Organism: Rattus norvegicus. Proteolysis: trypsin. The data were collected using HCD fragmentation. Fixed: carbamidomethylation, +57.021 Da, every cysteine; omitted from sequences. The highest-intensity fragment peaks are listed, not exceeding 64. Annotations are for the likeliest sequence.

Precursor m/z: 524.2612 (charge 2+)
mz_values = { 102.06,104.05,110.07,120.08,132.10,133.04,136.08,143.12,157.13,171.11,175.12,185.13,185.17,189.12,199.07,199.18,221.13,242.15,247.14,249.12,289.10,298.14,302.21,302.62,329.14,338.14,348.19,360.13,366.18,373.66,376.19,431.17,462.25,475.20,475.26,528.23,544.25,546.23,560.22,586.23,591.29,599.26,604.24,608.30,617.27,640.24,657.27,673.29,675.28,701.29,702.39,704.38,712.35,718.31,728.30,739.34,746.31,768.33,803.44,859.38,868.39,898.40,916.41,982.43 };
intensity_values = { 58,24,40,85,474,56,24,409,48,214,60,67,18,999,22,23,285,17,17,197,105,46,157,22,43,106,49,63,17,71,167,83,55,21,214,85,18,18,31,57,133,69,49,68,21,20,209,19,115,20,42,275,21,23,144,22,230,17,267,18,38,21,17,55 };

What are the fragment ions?
102.06 -> a1+, 132.10 -> y1+, 133.04 -> imm. C(cam), 157.13 -> internal AL-CO, 171.11 -> y2-H2O+, 185.13 -> internal AL, 189.12 -> y2+, 199.07 -> b2-H2O+, 242.15 -> internal ALG, 289.10 -> internal CQ, 298.14 -> b3-H2O+, 302.21 -> y3+, 360.13 -> internal CQA, 431.17 -> internal CQAA, 475.20 -> internal SVCQ, 586.23 -> b5-H2O+, 604.24 -> b5+, 657.27 -> b6-H2O+, 675.28 -> b6+, 718.31 -> a7+, 728.30 -> b7-H2O+, 746.31 -> b7+, 898.40 -> b9-H2O+, 916.41 -> b9+

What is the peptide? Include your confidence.
- ESVCQAALGL | 0.99

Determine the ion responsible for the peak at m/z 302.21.
m/z 302.21, ion y3+, the last 3 residues (LGL), charge 1+.

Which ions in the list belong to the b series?
b5, b6, b7 and b9.

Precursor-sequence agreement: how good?
The m/z should be 524.2606 in theory, so the error is +1.1 ppm.

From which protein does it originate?
Methylcrotonoyl-CoA carboxylase subunit alpha, mitochondrial (Mccc1, Q5I0C3), residues 502 to 511.